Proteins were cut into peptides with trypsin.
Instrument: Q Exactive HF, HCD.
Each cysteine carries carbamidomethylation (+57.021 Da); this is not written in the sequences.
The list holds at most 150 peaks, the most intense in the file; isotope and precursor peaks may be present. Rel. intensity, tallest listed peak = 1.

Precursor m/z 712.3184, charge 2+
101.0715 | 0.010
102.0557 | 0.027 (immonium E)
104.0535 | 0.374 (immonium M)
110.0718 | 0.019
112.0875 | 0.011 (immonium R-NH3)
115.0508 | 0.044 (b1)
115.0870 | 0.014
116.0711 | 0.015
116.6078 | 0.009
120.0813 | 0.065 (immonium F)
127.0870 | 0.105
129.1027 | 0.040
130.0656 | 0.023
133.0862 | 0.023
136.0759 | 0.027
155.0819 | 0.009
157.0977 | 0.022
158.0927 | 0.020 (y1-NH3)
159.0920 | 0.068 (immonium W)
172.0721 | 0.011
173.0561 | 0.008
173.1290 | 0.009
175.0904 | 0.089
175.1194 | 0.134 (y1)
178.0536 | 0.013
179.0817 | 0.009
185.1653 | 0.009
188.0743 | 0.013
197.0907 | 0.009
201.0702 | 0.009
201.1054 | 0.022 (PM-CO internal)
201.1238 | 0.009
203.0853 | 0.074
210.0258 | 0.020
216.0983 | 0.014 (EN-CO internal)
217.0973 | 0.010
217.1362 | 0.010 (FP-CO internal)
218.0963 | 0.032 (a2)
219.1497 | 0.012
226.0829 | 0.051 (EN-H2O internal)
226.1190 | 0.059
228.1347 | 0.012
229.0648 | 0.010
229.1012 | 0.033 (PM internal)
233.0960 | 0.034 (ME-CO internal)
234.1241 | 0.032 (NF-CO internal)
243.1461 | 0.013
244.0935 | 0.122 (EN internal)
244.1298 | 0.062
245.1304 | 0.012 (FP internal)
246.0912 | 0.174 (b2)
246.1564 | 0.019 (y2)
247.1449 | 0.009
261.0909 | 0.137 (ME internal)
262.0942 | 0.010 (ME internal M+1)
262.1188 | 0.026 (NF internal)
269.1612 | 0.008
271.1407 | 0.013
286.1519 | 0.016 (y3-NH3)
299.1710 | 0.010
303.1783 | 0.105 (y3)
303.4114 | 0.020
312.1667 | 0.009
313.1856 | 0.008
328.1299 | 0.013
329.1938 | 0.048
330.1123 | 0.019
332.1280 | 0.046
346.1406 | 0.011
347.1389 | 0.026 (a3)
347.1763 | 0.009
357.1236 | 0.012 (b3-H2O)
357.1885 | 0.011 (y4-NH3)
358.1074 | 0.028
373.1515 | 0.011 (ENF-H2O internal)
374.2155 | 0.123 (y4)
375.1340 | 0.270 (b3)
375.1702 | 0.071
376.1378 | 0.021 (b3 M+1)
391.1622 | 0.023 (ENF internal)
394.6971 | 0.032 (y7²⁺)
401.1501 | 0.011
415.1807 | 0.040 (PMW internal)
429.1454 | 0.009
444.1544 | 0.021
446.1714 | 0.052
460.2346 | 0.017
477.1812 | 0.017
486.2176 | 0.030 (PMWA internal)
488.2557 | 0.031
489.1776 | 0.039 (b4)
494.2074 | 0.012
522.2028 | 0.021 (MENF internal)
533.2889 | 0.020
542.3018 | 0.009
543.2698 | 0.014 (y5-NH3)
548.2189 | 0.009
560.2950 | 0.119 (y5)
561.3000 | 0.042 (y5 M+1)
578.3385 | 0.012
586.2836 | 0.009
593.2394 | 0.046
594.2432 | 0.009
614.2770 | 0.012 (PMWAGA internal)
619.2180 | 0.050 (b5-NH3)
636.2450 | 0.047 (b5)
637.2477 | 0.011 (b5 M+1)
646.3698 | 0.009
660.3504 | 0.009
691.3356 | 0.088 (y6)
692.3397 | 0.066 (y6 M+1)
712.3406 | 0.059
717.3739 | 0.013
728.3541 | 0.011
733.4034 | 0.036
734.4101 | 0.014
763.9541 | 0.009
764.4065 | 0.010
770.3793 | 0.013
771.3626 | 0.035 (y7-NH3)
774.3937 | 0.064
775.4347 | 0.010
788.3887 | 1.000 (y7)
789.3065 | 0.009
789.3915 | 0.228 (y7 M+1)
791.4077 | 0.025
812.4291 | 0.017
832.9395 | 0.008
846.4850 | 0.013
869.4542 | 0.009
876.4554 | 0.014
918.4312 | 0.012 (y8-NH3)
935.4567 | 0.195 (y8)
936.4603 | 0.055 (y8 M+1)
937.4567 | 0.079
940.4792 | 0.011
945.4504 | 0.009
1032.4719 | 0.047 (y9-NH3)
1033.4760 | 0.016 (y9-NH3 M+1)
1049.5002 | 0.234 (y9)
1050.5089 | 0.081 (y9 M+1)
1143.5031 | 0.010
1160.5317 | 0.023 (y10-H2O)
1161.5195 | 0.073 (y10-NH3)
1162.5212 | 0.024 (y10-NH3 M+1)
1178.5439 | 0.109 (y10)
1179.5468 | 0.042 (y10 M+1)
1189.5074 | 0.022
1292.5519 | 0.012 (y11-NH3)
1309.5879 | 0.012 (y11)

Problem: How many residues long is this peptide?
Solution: Its length is 12 residues.

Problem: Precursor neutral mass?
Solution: Take the m/z, subtract 1.00728, multiply what remains by 2, and you get 1422.622 Da.

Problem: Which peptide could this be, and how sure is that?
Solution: (carb)-AMENFPMWAGAR
How sure: good

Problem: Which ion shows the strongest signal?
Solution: m/z 788.3887 is due to y7, that is, the last 7 residues (PMWAGAR), charge 1+.

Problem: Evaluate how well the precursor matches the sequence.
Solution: Taking 712.3159 as the calculated m/z, the error equals +3.5 ppm.

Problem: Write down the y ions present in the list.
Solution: y1, y2, y3, y4, y5, y6, y7, y8, y9, y10 and y11.

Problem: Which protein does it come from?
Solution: Pyruvate:ferredoxin oxidoreductase, alpha subunit (porA, A0A0S4KTI0), residues 115 to 126.